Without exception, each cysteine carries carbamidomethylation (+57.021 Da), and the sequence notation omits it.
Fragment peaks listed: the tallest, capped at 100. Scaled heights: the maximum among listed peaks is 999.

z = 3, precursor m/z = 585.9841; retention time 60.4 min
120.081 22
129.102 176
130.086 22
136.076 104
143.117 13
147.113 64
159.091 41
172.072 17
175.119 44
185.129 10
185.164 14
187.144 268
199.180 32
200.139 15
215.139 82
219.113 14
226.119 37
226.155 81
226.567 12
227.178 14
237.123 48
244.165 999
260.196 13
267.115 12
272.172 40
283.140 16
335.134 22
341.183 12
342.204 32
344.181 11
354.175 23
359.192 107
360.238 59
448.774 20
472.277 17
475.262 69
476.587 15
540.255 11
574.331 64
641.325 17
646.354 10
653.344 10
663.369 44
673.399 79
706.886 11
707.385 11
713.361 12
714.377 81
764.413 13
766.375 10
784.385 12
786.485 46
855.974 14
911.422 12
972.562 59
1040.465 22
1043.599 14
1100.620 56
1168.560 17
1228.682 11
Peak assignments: 175.119 [y1 +R] | 360.238 [y3 +GK] | 475.262 [y4 +N(+0.98)] | 574.331 [y5 +V] | 673.399 [y6 +V] | 786.485 [y7 +I] | 972.562 [y8 +W] | 1043.599 [y9 +A] | 1100.620 [y10 +G] | 1228.682 [y11 +Q] | 663.369 [y12^2 +P] | 706.886 [y13^2 +S] | 215.139 [b2 +TL] | 344.181 [b3 +E] | 784.385 [b8] | 766.375 [b8-18] | 187.144 [a2] | 283.140 [int PQG] | 354.175 [int PQGA] | 540.255 [int PQGAW] | 653.344 [int PQGAWI] | 159.091 [imm W] | 707.385 [y13^2+i]
Ranked matches:
1) TLESPQGAWIVVN(+0.98)GKR (confidence 0.99)
PTMs: deamidation on N13
Molecular formula: C78H126N22O24
Theoretical neutral mass: 1754.9315 Da
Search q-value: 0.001
Protein: 8-amino-7-ketopelargonate synthase (Ferpe_1636, H9UDV1)
Position in protein: 25-40
Precursor neutral mass: 1754.930 Da
Order taken from the database: T1-L2, G14-K15

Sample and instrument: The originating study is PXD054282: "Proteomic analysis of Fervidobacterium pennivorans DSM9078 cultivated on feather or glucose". Sample origin: Fervidobacterium pennivorans DSM 9078. Sample details: strain: DSM 9078; genome: CP003260. Proteins were digested with trypsin. MS used: Orbitrap Exploris 480.